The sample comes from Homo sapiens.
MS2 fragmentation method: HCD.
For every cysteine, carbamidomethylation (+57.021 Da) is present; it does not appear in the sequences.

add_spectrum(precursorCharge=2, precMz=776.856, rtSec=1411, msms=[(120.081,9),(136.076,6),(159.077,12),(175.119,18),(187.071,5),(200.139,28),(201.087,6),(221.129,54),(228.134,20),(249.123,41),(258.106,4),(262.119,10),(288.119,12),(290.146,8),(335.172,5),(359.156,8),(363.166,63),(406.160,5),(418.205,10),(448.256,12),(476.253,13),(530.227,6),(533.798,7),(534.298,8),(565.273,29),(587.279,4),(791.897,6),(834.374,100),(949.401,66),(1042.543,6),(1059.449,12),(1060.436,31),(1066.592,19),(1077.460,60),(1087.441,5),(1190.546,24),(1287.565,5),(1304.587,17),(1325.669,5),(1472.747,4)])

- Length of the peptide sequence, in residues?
  Residues: 13.

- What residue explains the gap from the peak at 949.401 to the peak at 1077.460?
  Observed difference: 128.059. Matching residue: glutamine (Q). Residue mass: 128.059.

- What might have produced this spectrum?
  TFNIQDGPDFQDR
Estimated probability: 99%

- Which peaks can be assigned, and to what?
  834.374 -> y7 | 949.401 -> y8 | 363.166 -> b3 | 1077.460 -> y9 | 221.129 -> a2 | 249.123 -> b2 | 1060.436 -> y9-NH3 | 565.273 -> y4 | 200.139 -> NI-CO internal | 1190.546 -> y10 | 228.134 -> NI internal | 175.119 -> y1 | 1304.587 -> y11 | 476.253 -> b4 | 448.256 -> a4 | 1059.449 -> y9-H2O | 262.119 -> FN internal | 418.205 -> y3 | 120.081 -> imm(F) | 290.146 -> y2 | 530.227 -> y9-H2O^2 | 1287.565 -> y11-NH3 | 335.172 -> a3 | 587.279 -> b5-NH3

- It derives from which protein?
  Thioredoxin, mitochondrial (TXN2, Q99757), residues 61 to 73.

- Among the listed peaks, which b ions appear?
  b2, b3 and b4.

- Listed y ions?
  y1, y2, y3, y4, y7, y8, y9, y10 and y11.